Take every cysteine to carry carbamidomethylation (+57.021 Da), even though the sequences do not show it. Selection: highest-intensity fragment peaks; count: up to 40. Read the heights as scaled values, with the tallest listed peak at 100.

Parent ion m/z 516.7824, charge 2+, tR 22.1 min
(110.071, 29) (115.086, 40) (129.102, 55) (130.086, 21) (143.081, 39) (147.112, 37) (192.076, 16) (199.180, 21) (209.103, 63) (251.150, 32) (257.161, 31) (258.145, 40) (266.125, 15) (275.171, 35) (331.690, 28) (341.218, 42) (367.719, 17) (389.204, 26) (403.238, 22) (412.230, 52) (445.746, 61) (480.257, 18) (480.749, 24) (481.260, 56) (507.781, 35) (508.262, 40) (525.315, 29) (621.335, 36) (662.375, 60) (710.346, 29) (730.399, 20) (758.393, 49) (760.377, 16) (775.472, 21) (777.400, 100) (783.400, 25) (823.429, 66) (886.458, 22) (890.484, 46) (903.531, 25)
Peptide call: AAIDHLHQK 0.99
PTMs: none
Molecular formula: C45H73N15O13
Intensity explained: 70%
Protein match: Transmembrane and coiled-coil domains protein 2 (TMCC2, O75069)
Residues: 287-295
Observed mass: 1031.550 Da
Stretches of unproven order: none
Peaks accounted for: 777.400 (y6), 445.746 (y7++), 662.375 (y5), 481.260 (y8++), 129.102 (y1-H2O), 412.230 (y3), 758.393 (b7), 890.484 (y7), 115.086 (a2), 258.145 (y2-NH3), 143.081 (b2), 147.112 (y1), 621.335 (b6), 275.171 (y2), 507.781 (parent-H2O++), 251.150 (int. HL), 257.161 (y2-H2O), 110.071 (Imm-H), 525.315 (y4), 331.690 (y5++), 389.204 (y6++), 886.458 (b8), 130.086 (y1-NH3), 730.399 (a7), 760.377 (y6-NH3), 266.125 (int. HQ)

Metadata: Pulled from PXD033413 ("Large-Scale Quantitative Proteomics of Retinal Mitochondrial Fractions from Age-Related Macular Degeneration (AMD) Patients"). Species sampled: Homo sapiens. Sample details: material: retinal pigment epithelium, organelle-enriched fraction; clinical group: no AMD (Minnesota Grading System stage 1). The proteins were cleaved with trypsin. Acquisition instrument: Orbitrap Fusion Lumos.